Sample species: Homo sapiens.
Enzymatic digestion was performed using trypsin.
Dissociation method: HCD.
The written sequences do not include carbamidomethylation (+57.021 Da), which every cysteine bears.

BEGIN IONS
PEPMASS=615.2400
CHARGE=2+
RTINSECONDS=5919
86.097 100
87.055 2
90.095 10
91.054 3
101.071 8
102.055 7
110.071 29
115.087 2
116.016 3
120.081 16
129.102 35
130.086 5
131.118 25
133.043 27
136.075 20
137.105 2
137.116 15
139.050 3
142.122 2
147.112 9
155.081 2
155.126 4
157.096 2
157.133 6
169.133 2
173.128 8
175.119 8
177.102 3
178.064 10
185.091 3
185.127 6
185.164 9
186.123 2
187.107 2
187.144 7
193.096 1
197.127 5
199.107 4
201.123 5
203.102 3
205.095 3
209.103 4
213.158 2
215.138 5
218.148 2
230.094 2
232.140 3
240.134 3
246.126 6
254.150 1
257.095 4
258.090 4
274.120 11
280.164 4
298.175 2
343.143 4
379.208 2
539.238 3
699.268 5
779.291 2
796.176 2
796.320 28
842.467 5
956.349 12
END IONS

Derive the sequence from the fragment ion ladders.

Given a precursor m/z of 615.2400 and a charge of 2+, the neutral mass equals 1228.465 Da.

In the y series, reading runs from the C-terminus and begins at water plus a proton (19.018):
y1 175.119: +156.101 = R
y2 232.140: +57.021 = G
y3 379.208: +147.068 = F
y4 539.238: +160.030 = C(+57.02)
y5 699.268: +160.030 = C(+57.02)
y6 796.320: +97.052 = P
y7 956.349: +160.029 = C(+57.02)
From: last y ion; to: whole peptide (MH+); difference: 273.12 = possibly C(+57.02) + L/I, or S + W (order not shown)

These singly charged ions give only part of the sequence: <gap 273.12>CPCCFGR.

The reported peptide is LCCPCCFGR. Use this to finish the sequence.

273.12 Da is LC[Carbamidomethyl], whose residues add up to 273.115.
Calculated mass 1228.461 Da; observed 1228.465 Da.

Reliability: high
Annotated peaks:
| m/z | ion |
|---|---|
| 86.097 | Imm-L/I |
| 120.081 | Imm-F |
| 133.043 | Imm-C(cam) |
| 175.119 | y1 |
| 232.140 | y2 |
| 246.126 | a2 |
| 274.120 | b2 |
| 379.208 | y3 |
| 539.238 | y4 |
| 699.268 | y5 |
| 779.291 | y6-NH3 |
| 796.320 | y6 |
| 956.349 | y7 |